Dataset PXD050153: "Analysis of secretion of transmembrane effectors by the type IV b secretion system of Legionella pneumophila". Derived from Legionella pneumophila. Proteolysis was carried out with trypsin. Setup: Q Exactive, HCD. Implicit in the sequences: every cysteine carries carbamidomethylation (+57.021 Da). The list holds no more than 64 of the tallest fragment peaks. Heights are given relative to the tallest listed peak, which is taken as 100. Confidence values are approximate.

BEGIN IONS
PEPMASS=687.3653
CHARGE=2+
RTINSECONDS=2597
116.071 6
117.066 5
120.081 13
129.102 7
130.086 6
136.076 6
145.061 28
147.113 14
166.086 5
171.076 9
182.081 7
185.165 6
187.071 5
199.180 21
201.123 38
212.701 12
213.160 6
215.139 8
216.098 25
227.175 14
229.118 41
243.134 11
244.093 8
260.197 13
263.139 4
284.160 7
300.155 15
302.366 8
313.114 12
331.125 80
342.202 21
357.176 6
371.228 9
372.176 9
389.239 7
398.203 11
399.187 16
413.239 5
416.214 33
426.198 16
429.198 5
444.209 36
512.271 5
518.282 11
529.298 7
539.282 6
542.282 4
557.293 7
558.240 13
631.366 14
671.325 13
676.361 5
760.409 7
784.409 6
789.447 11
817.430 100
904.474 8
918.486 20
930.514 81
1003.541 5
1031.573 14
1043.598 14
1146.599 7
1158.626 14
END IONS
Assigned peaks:
117.07 → a2
129.10 → y1-H2O
130.09 → y1-NH3
145.06 → b2
147.11 → y1
187.07 → internal AD
199.18 → internal IL-CO
201.12 → internal DI-CO
215.14 → internal EI-CO
216.10 → b3
227.18 → internal IL
229.12 → internal DI
243.13 → internal EI
244.09 → internal GAD
260.20 → y2
300.16 → internal ADI
313.11 → b4-H2O
331.13 → b4
342.20 → internal DIL
357.18 → internal GADI
371.23 → y3-H2O
372.18 → internal EIE
389.24 → y3
413.24 → internal ADIL
416.21 → a5
426.20 → b5-H2O
429.20 → internal GEIE
444.21 → b5
518.28 → y4
529.30 → a6
539.28 → b6-H2O
557.29 → b6
631.37 → y5
760.41 → y6
817.43 → y7
930.51 → y8
1043.60 → y9
1158.63 → y10
Best hit: SGADILGEIEEIK (very high)
Modifications: none
Calculated mass: 1372.7086 Da
Precursor mass error: +5.4 ppm
Explained intensity: 77%
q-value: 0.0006
Source protein: Alanine--tRNA ligase (alaS, Q5ZUJ9)
Taxon: Legionella pneumophila